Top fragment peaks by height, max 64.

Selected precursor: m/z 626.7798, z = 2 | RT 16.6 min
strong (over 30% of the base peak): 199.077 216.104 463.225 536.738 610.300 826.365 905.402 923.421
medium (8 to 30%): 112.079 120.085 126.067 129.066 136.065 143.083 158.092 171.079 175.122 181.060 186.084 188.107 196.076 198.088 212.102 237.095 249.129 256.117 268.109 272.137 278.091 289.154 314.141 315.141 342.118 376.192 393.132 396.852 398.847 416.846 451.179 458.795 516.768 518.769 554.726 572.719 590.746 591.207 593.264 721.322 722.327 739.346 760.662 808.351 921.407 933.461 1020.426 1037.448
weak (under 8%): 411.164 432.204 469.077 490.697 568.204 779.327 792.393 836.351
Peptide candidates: {"NTNPSEFSSNR": "99%"}
PTMs: none
Chemical formula: C50H77N17O21
Calculated mass: 1251.5480 Da
Precursor mass error: -2.3 ppm
Share of listed intensity explained: 42%
Protein: Nicotinate phosphoribosyltransferase (Cgl2517, Q8NMP9)
Protein positions: 2-12
Organism: Corynebacterium glutamicum
Neutral mass: 1251.545 Da
Residues whose order the peaks leave open: N1-T2, S9-N10
Annotated peaks:
ion	m/z
y1-NH3	158.092
y1	175.122
b2-H2O	198.088
int(NP)	212.102
y2-NH3	272.137
y3	376.192
int(SEFS)	451.179
y4	463.225
y5-NH3	593.264
y5	610.300
y6-H2O	721.322
y6	739.346
y7-H2O	808.351
y7	826.365
y8-H2O	905.402
y8	923.421
y9-NH3	1020.426
y9	1037.448

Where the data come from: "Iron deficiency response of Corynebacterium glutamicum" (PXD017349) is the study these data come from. The biological material was derived from Corynebacterium glutamicum ATCC 13032. Cells disrupted by bead beating; soluble proteins digested in solution with trypsin; ultrafiltered through a 10 kDa filter; nanoLC-MS/MS shotgun (DDA) and SWATH-MS on a TripleTOF 6600. Sample conditions: strain: ATCC 13032; genotype: wild type; material: cells; medium: glucose minimal medium; time: late exponential phase; treatment: regular iron; dose: 36 µM iron. Cleaved with trypsin. Instrument: TripleTOF 6600.